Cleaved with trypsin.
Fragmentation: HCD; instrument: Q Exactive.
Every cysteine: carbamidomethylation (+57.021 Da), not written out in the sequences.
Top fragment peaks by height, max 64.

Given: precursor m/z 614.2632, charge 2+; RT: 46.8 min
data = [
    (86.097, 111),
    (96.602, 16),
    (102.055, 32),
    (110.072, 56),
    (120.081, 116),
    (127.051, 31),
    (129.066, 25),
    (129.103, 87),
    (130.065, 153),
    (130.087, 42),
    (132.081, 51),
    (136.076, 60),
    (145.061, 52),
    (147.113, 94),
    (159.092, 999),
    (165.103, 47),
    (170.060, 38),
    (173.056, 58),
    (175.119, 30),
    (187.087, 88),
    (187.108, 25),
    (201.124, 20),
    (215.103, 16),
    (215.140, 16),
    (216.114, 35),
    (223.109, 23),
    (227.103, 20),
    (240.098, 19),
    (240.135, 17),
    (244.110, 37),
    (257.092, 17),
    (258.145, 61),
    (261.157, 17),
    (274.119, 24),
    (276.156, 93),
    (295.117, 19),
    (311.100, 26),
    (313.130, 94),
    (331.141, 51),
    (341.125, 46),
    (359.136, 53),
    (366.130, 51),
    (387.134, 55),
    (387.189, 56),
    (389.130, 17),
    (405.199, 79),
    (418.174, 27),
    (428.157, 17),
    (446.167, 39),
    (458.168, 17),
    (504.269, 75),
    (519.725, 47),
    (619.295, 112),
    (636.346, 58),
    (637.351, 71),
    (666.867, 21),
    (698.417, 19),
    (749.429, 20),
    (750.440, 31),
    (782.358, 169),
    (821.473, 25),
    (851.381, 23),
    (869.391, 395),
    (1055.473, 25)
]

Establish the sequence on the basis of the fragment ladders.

The neutral mass calculated from the precursor m/z 614.2632 and charge 2+ is 1226.512 Da.

Starting from water plus a proton (19.018), the y series reads from the C-terminus:
y1 147.113: +128.095 = K
y2 276.156: +129.043 = E
y3 405.199: +129.043 = E
y4 504.269: +99.070 = V
y5 619.295: +115.026 = D
y6 782.358: +163.063 = Y
y7 869.391: +87.033 = S
y8 1055.473: +186.082 = W
Going from the last y ion to the whole peptide (MH+): 172.05 = perhaps D + G (order unknown)

b series, read from the N-terminus, starting from a proton (1.007):
b2 173.056: +172.049 = perhaps D + G (order unknown)
b3 359.136: +186.080 = W
b4 446.167: +87.031 = S

So far the sequence reads <gap 172.049>WSYDVEEK, with masses in place of the unread parts.

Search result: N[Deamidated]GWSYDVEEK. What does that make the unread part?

The gap of 172.049 is N[Deamidated]G, calculated 172.048.
Calculated mass 1226.509 Da; observed 1226.512 Da.

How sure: 98%
Marked peaks: imm(E) = 102.06, y1-H2O+ = 129.10, y1-NH3+ = 130.09, imm(Y) = 136.08, a2+ = 145.06, y1+ = 147.11, imm(W) = 159.09, b2+ = 173.06, int DV-CO = 187.11, int DV = 215.10, int GW-CO = 216.11, int GW = 244.11, y2-H2O+ = 258.15, int WS = 274.12, y2+ = 276.16, a3+ = 331.14, b3-H2O+ = 341.13, b3+ = 359.14, int SYD = 366.13, y3-H2O+ = 387.19, y3+ = 405.20, a4+ = 418.17, b4-H2O+ = 428.16, b4+ = 446.17, y4+ = 504.27, y8-NH3++ = 519.73, y5+ = 619.30, y6+ = 782.36, y7-H2O+ = 851.38, y7+ = 869.39, y8+ = 1055.47